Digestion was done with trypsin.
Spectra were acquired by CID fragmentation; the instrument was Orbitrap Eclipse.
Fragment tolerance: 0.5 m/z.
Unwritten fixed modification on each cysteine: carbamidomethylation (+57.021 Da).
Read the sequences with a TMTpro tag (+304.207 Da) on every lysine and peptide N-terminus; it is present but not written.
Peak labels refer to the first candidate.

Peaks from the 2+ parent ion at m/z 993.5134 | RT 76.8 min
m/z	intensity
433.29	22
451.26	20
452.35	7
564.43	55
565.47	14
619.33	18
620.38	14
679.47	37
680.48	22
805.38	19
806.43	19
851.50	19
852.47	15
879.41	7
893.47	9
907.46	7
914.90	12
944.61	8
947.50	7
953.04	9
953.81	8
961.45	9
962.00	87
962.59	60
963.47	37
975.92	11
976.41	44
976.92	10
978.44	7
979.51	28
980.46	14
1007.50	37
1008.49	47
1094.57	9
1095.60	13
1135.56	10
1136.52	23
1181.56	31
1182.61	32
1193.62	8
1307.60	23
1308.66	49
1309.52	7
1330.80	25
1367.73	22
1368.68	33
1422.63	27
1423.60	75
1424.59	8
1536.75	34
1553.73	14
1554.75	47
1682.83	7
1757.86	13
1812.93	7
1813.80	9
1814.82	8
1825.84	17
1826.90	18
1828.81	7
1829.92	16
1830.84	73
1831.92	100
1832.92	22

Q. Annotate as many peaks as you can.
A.
  451.26 y1
  564.43 y2
  679.47 y3
  851.50 y5
  979.51 y6
  1094.57 y7
  1181.56 y8
  1367.73 y9
  1553.73 y10
  433.29 b1
  619.33 b2
  805.38 b3
  1007.50 b5
  1135.56 b6
  1307.60 b8
  1422.63 b9
  961.45 y6-H2O
  1536.75 y10-NH3
  452.35 y1 iso1
  565.47 y2 iso1
  980.46 y6 iso1

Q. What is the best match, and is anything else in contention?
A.
* QWWSDQGDDLK, almost certain

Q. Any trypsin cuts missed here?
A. None.

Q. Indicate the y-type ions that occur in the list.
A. y1, y2, y3, y5, y6, y7, y8, y9 and y10.